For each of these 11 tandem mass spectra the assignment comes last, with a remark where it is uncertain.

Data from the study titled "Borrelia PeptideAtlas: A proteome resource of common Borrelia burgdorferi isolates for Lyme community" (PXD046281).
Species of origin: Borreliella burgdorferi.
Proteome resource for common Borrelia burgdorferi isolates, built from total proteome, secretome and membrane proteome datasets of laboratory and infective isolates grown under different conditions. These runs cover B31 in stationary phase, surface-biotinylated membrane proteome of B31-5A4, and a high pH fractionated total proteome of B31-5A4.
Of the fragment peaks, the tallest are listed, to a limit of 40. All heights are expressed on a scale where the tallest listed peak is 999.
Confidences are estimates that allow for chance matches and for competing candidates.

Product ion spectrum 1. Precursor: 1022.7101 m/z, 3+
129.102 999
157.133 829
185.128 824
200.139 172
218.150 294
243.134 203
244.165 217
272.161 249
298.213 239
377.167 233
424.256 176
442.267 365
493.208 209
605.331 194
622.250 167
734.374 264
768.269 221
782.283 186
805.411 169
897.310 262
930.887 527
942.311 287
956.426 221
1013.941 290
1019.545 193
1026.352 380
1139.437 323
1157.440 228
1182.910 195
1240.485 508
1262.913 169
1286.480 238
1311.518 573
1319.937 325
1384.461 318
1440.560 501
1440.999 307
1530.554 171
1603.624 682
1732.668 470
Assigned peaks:
  129.10 y(1)-H2O
  157.13 a(2)
  185.13 b(2)
  200.14 y(2)-H2O
  218.15 y(2)
  243.13 LE internal
  298.21 b(3)
  493.21 y(4)
  622.25 y(5)
  782.28 y(6)
  942.31 y(7)
  1139.44 y(9)-H2O
  1157.44 y(9)
  1182.91 y(18) 2+
  1262.91 y(19) 2+
  1286.48 y(10)
  1319.94 y(20) 2+
  1384.46 y(21) 2+
  1441.00 y(22) 2+
  1530.55 y(12)
Best candidate: ALLENC[Carbamidomethyl]DC[Carbamidomethyl]FC[Carbamidomethyl]HDEN[Deamidated]ESKC[Carbamidomethyl]C[Carbamidomethyl]EC[Carbamidomethyl]DAK picked at isotope +1 0.90

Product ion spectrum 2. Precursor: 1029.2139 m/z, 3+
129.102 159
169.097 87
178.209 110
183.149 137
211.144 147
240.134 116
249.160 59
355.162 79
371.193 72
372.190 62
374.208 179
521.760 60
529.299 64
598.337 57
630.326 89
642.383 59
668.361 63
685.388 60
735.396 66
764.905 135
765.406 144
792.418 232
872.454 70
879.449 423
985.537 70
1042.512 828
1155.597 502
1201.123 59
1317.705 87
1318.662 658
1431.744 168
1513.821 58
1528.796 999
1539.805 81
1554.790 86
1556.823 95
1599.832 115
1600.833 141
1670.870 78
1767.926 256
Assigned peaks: nothing assigned
Best candidate: unidentified

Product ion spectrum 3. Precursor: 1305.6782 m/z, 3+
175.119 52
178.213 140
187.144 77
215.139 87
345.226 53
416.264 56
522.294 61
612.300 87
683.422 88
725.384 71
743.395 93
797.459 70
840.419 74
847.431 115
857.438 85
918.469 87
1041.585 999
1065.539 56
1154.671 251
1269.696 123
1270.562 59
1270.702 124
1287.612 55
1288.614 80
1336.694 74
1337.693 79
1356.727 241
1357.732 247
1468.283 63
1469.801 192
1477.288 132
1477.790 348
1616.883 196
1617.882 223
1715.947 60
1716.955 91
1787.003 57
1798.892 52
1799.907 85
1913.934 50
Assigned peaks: nothing assigned
Best candidate: unassigned

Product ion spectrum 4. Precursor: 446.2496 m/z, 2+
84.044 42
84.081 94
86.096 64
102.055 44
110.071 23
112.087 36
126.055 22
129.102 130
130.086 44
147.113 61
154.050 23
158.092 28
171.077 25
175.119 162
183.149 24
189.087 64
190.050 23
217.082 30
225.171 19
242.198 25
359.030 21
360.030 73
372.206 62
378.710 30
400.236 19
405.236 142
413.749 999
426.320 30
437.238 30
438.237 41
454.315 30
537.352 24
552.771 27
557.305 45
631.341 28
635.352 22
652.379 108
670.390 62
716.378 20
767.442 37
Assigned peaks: nothing assigned
Best candidate: unidentified

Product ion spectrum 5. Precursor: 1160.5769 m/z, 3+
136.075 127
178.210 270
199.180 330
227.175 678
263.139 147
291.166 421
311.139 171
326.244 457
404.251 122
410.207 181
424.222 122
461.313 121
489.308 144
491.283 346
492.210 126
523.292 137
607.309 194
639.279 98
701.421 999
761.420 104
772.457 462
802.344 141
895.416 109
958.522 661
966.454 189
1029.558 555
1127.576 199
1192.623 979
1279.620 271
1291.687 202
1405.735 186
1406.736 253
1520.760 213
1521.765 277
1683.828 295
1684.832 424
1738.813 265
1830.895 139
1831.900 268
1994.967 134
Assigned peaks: nothing assigned
Best candidate: none found

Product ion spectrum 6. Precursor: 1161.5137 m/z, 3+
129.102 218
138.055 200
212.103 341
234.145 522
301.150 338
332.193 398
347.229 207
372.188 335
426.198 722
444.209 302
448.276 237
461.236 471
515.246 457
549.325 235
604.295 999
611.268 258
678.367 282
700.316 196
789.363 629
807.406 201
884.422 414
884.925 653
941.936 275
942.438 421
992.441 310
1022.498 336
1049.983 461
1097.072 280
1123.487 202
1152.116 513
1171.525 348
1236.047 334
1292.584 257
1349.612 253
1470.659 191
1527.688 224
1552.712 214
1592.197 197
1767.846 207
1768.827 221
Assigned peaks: nothing assigned
Best candidate: none found

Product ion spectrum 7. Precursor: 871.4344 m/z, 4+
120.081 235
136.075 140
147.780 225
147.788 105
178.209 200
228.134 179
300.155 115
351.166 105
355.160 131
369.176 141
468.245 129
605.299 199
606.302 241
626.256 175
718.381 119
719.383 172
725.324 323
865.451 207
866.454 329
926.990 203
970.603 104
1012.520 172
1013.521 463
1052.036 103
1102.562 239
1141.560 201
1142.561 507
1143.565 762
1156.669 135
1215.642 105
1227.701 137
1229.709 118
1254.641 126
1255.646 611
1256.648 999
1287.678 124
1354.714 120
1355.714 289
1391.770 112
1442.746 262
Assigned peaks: nothing assigned
Best candidate: unidentified

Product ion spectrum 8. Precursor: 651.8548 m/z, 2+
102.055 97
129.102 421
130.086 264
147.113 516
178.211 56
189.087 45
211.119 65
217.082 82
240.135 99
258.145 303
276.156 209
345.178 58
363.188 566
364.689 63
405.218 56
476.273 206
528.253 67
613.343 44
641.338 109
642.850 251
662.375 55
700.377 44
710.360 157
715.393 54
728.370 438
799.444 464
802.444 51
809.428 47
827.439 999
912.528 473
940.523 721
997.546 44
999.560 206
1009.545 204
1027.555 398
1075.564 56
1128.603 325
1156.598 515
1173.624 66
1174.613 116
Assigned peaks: nothing assigned
Best candidate: no peptide assigned

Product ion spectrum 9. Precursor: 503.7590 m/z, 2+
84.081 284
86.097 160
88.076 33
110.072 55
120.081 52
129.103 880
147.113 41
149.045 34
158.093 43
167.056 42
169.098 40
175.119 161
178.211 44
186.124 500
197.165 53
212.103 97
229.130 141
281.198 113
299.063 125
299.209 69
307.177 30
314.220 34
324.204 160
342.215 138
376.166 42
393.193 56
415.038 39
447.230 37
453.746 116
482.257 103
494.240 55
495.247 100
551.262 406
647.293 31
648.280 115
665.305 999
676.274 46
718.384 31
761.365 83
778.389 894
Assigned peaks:
  84.08 imm(K-NH3)
  86.10 imm(L/I)
  158.09 y(1)-NH3
  175.12 y(1)
  376.17 y(3)-NH3
  393.19 y(3)
  453.75 y(8) 2+
  494.24 y(4)
  551.26 y(5)
  647.29 y(6)-H2O
  648.28 y(6)-NH3
  665.31 y(6)
  761.37 y(7)-NH3
  778.39 y(7)
Best candidate: [Acetyl]-GKLNGTSMR picked at isotope +1 0.90

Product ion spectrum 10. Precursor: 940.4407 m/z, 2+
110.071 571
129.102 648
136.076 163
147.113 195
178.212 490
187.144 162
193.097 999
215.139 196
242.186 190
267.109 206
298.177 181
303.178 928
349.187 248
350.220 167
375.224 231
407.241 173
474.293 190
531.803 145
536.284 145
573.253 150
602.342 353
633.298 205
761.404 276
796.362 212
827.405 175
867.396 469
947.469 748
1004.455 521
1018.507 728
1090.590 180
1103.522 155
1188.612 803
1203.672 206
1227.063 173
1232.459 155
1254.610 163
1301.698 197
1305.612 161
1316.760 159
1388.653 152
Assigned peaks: nothing assigned
Best candidate: not identified

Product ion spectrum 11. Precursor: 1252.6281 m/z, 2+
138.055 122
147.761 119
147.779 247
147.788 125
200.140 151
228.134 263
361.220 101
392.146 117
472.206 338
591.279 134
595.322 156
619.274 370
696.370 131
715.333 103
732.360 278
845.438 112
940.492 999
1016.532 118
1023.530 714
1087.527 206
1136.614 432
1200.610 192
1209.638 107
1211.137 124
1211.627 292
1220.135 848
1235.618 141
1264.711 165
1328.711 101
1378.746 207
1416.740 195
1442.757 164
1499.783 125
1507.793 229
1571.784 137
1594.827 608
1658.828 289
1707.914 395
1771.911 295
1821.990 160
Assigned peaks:
  200.14 a(2)
  228.13 b(2)
  361.22 y(3)
  392.15 DEF internal
  472.21 b(4)
  591.28 a(5)
  595.32 y(5)
  619.27 b(5)
  696.37 y(6)
  715.33 b(6)-NH3
  732.36 b(6)
  845.44 b(7)
  940.49 y(8)
  1016.53 y(17) 2+
  1023.53 y(9)-CH4SO
  1087.53 y(9)
  1136.61 y(10)-CH4SO
  1200.61 y(10)
  1220.14 prec-CH4SO 2+
  1264.71 y(11)-CH4SO
  1328.71 y(11)
  1378.75 y(12)-CH4SO
  1416.74 b(12)
  1442.76 y(12)
  1499.78 b(13)-CH4SO
  1507.79 y(13)-CH4SO
  1571.78 y(13)
  1594.83 y(14)-CH4SO
  1658.83 y(14)
  1707.91 y(15)-CH4SO
  1771.91 y(15)
Best candidate: NLDEFILSENKIM[Oxidation]PFTSFSVR picked at isotope +1 0.99